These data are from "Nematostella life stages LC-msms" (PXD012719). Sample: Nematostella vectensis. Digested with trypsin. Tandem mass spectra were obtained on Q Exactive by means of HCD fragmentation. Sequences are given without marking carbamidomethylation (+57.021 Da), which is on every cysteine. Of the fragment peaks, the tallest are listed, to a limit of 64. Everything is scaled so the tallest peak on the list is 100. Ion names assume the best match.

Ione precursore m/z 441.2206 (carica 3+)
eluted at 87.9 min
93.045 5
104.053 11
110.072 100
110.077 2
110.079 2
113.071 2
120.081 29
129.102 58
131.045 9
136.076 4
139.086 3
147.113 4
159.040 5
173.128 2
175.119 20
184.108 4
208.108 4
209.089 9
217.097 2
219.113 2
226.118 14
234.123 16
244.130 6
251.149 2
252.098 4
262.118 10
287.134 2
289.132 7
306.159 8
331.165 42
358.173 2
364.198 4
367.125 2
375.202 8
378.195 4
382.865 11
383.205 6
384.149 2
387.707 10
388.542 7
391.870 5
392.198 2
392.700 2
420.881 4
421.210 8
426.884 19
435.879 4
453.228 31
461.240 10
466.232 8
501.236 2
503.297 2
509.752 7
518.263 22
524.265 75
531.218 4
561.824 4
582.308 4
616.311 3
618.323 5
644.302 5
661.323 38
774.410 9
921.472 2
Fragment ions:
ion	m/z
y1 +R	175.119
y2 +M	306.159
y3 +F	453.228
y4 +A	524.265
y6 +LH	774.410
y6 2+	387.707
y7 +F	921.472
y7 2+	461.240
y8 2+ +N	518.263
y9 2+ +K	582.308
y9 3+	388.542
b1 +(+43.01)-D	159.040
b2 +K	287.134
b5 +NFL	661.323
b5 2+	331.165
y2-NH3	289.132
y8-NH3 2+	509.752
b3-NH3	384.149
b4-NH3	531.218
b5-NH3	644.302
a1	131.045
internal AF	219.113
internal NF-CO	234.123
internal LH	251.149
internal NF	262.118
internal NFL	375.202
internal KNFL	503.297
imm M	104.053
imm H	110.072
imm F	120.081
Suggested sequence: (+43.01)-DKNFLHAFMR
Reliability: 0.80
Neutral mass: 1320.640 Da